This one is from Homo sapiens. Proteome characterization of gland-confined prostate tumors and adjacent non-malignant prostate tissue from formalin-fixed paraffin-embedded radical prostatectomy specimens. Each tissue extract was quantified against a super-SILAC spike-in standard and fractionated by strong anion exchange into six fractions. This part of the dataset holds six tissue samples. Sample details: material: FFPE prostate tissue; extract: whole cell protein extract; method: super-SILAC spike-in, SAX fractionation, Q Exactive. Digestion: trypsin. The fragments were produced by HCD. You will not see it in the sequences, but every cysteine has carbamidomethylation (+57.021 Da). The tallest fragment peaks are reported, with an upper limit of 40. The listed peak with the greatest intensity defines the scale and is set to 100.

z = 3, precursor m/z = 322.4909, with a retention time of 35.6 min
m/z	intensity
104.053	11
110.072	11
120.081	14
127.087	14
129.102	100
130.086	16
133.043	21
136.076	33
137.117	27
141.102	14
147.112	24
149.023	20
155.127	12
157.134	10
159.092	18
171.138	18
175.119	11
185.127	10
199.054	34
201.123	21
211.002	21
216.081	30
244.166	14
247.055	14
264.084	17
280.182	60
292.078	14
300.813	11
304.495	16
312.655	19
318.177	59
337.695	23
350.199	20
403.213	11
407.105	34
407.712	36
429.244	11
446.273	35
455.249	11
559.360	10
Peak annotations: y1 +K (147.112) | y3 +GN (318.177) | y4 +K (446.273) | y5 +L (559.360) | y5^2 (280.182) | y6^2 +D (337.695) | y7^2 +M (403.213) | b2 +CM (292.078) | b3 +D (407.105) | y1-H2O (129.102) | y1-NH3 (130.086) | y4-NH3 (429.244) | a1 (133.043) | a2 (264.084) | M immonium (104.053)
Best candidate: CMDLKGNK
Est. probability: 99%
Lower-ranked matches: none
Mods: only the fixed ones; Molecular formula: C38H68N12O13S2; Species: Homo sapiens; Precursor neutral mass: 964.451 Da